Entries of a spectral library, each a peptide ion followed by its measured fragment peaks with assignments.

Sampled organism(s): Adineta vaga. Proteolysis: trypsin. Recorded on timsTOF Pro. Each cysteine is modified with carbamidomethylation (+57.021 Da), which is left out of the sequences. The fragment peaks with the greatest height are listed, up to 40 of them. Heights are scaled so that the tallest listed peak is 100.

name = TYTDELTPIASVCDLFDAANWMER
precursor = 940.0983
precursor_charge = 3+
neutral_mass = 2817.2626
{334.137, 13}
{379.231, 16}
{435.197, 12} "y3"
{459.205, 18}
{481.192, 13} "b4"
{560.260, 16}
{610.239, 11} "b5"
{615.357, 11}
{621.287, 18} "y4"
{622.277, 33}
{653.290, 10}
{695.317, 14}
{705.317, 17} "b6-H2O"
{711.284, 29}
{723.322, 66} "b6"
{735.327, 42} "y5"
{743.337, 29}
{777.868, 15}
{788.348, 26} "y6-H2O"
{790.357, 12}
{795.377, 17}
{806.359, 100} "y6"
{824.371, 52} "b7"
{827.419, 20}
{837.426, 12}
{844.391, 20}
{864.876, 14}
{877.396, 60} "y7"
{879.428, 12}
{989.946, 15}
{992.420, 50} "y8"
{1139.493, 72} "y9"
{1141.479, 18}
{1178.551, 16}
{1207.102, 11}
{1367.611, 21} "y11"
{1390.656, 22}
{1527.647, 20} "y12"
{1994.918, 79} "y17"
{2095.943, 18} "y18"
//
Est. probability: 0.99